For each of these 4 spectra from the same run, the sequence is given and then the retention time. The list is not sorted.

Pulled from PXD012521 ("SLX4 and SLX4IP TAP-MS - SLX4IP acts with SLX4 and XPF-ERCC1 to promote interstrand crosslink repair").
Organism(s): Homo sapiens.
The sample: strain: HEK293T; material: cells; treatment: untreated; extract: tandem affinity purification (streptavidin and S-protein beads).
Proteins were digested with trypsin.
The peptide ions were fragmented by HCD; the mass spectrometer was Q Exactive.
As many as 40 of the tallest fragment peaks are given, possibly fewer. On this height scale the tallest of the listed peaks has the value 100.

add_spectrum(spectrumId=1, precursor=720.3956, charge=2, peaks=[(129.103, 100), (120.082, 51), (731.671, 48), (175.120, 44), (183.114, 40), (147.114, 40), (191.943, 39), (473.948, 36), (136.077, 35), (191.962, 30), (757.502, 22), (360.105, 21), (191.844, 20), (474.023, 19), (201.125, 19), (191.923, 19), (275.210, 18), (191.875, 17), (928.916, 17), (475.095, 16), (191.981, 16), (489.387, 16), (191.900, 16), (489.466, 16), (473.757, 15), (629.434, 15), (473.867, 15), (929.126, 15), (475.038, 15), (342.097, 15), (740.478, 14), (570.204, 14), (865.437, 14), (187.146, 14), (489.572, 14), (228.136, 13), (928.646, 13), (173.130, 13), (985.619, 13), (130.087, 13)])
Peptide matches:
* (pyro)-QVEDDIQQLLKK | secure
Matched peaks: y1-H2O = 129.103; y1-NH3 = 130.087; y1 = 147.114; a2 = 183.114; y2 = 275.210; int(EDD-H2O) = 342.097; int(EDD) = 360.105; b5 = 570.204; y5 = 629.434; y6-NH3 = 740.478; y6 = 757.502; y8 = 985.619
Recorded at 60.6 min

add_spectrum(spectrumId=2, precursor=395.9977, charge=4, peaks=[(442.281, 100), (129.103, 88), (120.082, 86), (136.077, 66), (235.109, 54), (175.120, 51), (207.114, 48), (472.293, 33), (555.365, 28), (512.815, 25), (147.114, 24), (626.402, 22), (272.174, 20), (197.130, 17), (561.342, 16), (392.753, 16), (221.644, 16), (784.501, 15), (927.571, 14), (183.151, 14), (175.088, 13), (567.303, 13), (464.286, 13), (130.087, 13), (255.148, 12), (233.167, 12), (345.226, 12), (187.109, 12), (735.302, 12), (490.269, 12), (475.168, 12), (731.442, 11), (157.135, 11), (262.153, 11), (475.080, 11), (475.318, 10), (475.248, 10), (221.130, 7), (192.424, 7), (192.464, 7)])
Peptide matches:
* LFAKPPPVIKVESR | secure
Matched peaks: imm(F) = 120.082; y1 = 175.120; b4-H2O(2+) = 221.644; a2 = 233.167; y2 = 262.153; b4-H2O = 442.281; y8(2+) = 464.286; y4 = 490.269; y9(2+) = 512.815; y10(2+) = 561.342; y6 = 731.442; y8 = 927.571
Recorded at 33.4 min

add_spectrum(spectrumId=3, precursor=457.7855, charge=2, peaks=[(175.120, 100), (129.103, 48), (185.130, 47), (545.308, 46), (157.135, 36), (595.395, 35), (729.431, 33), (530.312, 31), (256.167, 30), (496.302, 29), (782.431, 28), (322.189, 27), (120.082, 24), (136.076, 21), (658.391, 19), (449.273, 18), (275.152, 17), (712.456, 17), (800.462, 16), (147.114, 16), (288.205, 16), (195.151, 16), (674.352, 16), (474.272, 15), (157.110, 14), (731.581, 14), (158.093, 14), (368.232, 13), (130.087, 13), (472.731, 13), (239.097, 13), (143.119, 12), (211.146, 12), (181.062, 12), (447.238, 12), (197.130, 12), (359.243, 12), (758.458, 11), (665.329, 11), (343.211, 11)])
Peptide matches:
* RYPLPLR | secure
Matched peaks: imm(Y) = 136.076; y1-H2O = 157.110; y1-NH3 = 158.093; y1 = 175.120; y2 = 288.205; y3-NH3 = 368.232; precursor-NH3(2+) = 449.273; b4 = 530.312; y5 = 595.395; y6 = 758.458
Recorded at 25.9 min

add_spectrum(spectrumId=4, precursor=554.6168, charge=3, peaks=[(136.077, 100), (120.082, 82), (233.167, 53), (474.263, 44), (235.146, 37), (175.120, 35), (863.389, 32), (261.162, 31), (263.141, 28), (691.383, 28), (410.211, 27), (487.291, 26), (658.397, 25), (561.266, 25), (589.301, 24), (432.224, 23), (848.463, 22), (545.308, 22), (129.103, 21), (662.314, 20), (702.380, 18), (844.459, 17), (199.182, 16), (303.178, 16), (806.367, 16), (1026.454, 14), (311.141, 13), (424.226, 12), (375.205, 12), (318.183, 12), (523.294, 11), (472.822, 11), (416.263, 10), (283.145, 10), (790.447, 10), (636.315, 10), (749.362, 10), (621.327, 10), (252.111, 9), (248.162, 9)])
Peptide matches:
* VYFLIYGGSTEEQR | secure
Matched peaks: imm(F) = 120.082; imm(Y) = 136.077; y1 = 175.120; int(FL-CO) = 233.167; a2 = 235.146; int(FL) = 261.162; b2 = 263.141; int(YF-CO) = 283.145; y2 = 303.178; int(YF) = 311.141; b3 = 410.211; int(YFL) = 424.226; y3 = 432.224; b4 = 523.294; y4 = 561.266; y5 = 662.314; y7 = 806.367; y8 = 863.389; y9 = 1026.454
Recorded at 54.2 min